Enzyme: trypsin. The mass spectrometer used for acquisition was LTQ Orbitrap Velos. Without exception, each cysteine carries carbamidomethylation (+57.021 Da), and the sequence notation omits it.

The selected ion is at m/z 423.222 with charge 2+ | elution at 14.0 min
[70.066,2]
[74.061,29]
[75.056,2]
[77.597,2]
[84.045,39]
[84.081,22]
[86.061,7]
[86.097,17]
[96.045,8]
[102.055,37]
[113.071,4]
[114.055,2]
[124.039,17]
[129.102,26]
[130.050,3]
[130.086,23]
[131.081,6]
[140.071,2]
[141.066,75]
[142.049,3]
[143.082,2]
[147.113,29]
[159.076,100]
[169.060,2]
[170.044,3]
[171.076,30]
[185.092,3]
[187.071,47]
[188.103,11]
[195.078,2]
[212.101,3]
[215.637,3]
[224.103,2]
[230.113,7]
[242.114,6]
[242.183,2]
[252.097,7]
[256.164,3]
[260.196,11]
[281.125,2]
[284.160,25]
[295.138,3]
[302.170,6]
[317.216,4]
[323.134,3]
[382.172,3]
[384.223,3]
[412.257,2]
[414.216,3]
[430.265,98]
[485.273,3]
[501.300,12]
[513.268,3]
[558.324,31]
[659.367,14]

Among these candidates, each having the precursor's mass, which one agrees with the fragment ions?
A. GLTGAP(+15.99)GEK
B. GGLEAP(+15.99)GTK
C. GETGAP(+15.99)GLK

C: GETGAP(+15.99)GLK.

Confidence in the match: probable, 90%
Fragment annotation:
159.076 a2+
430.265 y4+
187.071 b2+
84.045 E-H2O immonium
102.055 E immonium
558.324 y6+
171.076 int(P(+15.99)G)
147.113 y1+
74.061 T immonium
129.102 y1-H2O+
284.160 int(P(+15.99)GL)
130.086 y1-NH3+
84.081 K-NH3 immonium
86.097 L/I immonium
659.367 y7+
501.300 y5+
260.196 y2+
230.113 int(TGA)
242.114 int(GAP(+15.99))
317.216 y3+
215.637 y4++
414.216 p-H2O++
185.092 int(AP(+15.99))
212.101 int(TGA-H2O)
412.257 y4-H2O+
143.082 int(P(+15.99)G-CO)
169.060 b2-H2O+
70.066 P immonium